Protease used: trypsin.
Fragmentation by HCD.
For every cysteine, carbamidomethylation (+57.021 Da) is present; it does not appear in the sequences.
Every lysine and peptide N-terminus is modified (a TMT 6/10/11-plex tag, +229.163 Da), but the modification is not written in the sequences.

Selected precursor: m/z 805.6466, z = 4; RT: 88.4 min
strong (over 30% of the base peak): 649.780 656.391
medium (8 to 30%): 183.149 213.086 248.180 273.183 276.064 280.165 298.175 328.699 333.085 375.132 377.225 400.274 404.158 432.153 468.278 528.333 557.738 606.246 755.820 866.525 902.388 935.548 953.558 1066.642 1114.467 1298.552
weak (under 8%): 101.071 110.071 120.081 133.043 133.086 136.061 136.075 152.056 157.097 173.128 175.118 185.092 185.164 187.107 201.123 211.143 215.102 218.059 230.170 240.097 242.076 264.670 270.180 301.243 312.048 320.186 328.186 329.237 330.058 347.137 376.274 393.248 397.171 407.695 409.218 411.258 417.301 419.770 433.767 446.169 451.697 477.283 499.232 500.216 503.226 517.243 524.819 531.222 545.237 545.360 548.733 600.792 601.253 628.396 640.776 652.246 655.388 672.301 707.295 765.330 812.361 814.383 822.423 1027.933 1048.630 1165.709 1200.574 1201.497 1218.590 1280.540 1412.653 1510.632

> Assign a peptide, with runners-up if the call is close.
{"VAQQPLSLVGCEVVPDPSPDHLY[Phospho]SFR": "99%"}

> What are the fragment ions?
y1 at 175.118; y3 at 409.218; y4 at 652.246; y5 at 765.330; y6 at 902.388; y6^2 at 451.697; y8 at 1114.467; y8^2 at 557.738; y9 at 1201.497; y9^2 at 601.253; y10 at 1298.552; y10^2 at 649.780; y11^2 at 707.295; y12 at 1510.632; y12^2 at 755.820; y17^2 at 1027.933; b1 at 329.237; b2 at 400.274; b3 at 528.333; b4 at 656.391; b6 at 866.525; b7 at 953.558; b8 at 1066.642; b9 at 1165.709; y8-18^2 at 548.733; y10-18 at 1280.540; y10-18^2 at 640.776; b7-18 at 935.548; b8-18 at 1048.630; a1 at 301.243; a4 at 628.396; int VG at 157.097; int LS-28 at 173.128; int PL-28 at 183.149; int PS at 185.092; int LS at 201.123; int PL at 211.143; int PD at 213.086; int GC at 218.059; int LVG at 270.180; int PLS-18 at 280.165; int PLS at 298.175; int EVV at 328.186; int PDPS at 397.171; int PLSL at 411.258; int VGCE at 446.169; immonium Q at 101.071; immonium H at 110.071; immonium F at 120.081; immonium C(cam) at 133.043; immonium Y at 136.075; tag ion at 230.170